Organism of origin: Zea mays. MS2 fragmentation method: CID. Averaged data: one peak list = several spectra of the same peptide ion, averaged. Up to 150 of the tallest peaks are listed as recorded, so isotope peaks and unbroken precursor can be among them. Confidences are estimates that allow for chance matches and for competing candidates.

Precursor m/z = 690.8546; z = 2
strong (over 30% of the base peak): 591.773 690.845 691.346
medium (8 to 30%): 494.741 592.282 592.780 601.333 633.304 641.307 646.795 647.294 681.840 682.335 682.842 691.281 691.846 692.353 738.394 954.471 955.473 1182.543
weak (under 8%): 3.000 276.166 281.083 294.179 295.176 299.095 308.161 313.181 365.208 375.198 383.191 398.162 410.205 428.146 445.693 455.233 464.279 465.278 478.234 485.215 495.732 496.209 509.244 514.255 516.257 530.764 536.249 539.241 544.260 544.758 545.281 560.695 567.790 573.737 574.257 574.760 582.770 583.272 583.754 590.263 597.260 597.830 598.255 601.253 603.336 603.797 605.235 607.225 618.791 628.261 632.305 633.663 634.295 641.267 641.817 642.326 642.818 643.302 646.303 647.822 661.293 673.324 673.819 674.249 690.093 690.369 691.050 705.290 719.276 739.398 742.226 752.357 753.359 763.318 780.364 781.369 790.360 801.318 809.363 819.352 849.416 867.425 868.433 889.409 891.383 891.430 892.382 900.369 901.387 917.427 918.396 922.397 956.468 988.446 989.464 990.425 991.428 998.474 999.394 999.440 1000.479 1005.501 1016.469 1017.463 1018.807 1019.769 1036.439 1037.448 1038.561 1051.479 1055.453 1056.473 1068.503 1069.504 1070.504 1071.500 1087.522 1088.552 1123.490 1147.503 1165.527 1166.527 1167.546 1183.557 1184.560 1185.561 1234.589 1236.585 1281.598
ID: VVNNSEHHVAFK (confident)
Chemical formula: C61H93N19O18
Calculated mass: 1379.6946 Da
Explained intensity: 67%
Residues the ladder does not order: none
Identified fragments: 294.179 y2 | 365.208 y3 | 464.279 y4 | 601.333 y5 | 738.394 y6 | 867.425 y7 | 954.471 y8 | 1068.503 y9 | 1182.543 y10 | 591.773 y10^2 | 1281.598 y11 | 641.307 y11^2 | 313.181 b3 | 514.255 b5 | 643.302 b6 | 780.364 b7 | 917.427 b8 | 1016.469 b9 | 1087.522 b10 | 544.260 b10^2 | 1234.589 b11 | 276.166 y2-H2O | 849.416 y7-H2O | 1051.479 y9-NH3 | 1165.527 y10-NH3 | 582.770 y10-H2O^2 | 583.272 y10-NH3^2 | 632.305 y11-H2O^2 | 295.176 b3-H2O | 410.205 b4-NH3 | 763.318 b7-NH3 | 900.369 b8-NH3 | 998.474 b9-H2O | 999.440 b9-NH3 | 752.357 a7 | 889.409 a8 | 681.840 precursor-H2O^2 | 682.335 precursor-NH3^2 | 690.845 precursor^2 | 455.233 int. HVAF | 465.278 y4 13C | 544.758 b10^2 13C | 592.282 y10^2 13C | 592.780 y10^2 13C2 | 641.817 y11^2 13C | 642.326 y11^2 13C2 | 642.818 y11^2 13C3 | 682.842 precursor-NH3^2 13C | 691.346 precursor^2 13C | 691.846 precursor^2 13C2 | 692.353 precursor^2 13C3 | 739.398 y6 13C | 781.369 b7 13C | 868.433 y7 13C | 901.387 b8-NH3 13C | 955.473 y8 13C | 956.468 y8 13C2 | 1017.463 b9 13C | 1069.504 y9 13C | 1070.504 y9 13C2 | 1071.500 y9 13C3 | 1166.527 y10-NH3 13C | 1183.557 y10 13C | 1184.560 y10 13C2 | 1185.561 y10 13C3